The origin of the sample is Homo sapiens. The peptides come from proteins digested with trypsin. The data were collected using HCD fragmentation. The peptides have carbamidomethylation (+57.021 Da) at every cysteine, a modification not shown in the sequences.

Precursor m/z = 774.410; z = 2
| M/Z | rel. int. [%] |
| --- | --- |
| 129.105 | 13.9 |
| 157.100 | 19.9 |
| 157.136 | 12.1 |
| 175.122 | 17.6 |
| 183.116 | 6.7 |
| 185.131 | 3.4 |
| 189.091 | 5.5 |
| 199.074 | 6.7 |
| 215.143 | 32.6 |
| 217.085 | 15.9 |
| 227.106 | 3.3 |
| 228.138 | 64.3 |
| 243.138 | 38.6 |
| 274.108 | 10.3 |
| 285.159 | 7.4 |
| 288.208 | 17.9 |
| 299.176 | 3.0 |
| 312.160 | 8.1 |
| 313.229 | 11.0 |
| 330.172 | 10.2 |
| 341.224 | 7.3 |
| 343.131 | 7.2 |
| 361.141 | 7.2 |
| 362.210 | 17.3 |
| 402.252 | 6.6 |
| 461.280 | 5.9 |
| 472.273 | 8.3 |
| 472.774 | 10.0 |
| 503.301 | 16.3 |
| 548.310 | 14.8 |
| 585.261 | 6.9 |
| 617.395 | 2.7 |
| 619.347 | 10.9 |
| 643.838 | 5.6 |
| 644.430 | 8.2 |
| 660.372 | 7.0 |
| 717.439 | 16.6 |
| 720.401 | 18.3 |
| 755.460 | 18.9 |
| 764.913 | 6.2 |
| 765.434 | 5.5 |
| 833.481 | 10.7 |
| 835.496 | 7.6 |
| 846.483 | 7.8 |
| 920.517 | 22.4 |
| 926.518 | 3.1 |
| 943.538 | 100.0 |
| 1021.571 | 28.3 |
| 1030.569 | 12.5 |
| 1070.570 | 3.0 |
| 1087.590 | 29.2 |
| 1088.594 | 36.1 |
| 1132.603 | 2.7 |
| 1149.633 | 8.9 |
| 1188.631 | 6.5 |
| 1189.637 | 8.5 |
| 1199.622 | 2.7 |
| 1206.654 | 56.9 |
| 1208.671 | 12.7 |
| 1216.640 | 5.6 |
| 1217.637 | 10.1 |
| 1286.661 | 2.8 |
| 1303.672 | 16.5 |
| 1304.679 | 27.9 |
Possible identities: {"GVAIGQTSLTASVTNK isolated at M+1": "90%"}
Mods: none; Bonds covered: 12 of 15; Precursor neutral mass: 1546.805 Da (M+1 peak)
Matched peaks: 228.138 -> b3 | 1206.654 -> y12 | 1021.571 -> y10 | 920.517 -> y9 | 157.100 -> b2 | 720.401 -> y7 | 362.210 -> y3 | 548.310 -> y5 | 129.105 -> a2 | 313.229 -> a4 | 619.347 -> y6 | 833.481 -> y8 | 1149.633 -> y11 | 1189.637 -> y12-NH3 | 341.224 -> b4 | 660.372 -> y13 2+ | 461.280 -> y4 | 299.176 -> int. IGQ | 1132.603 -> y11-NH3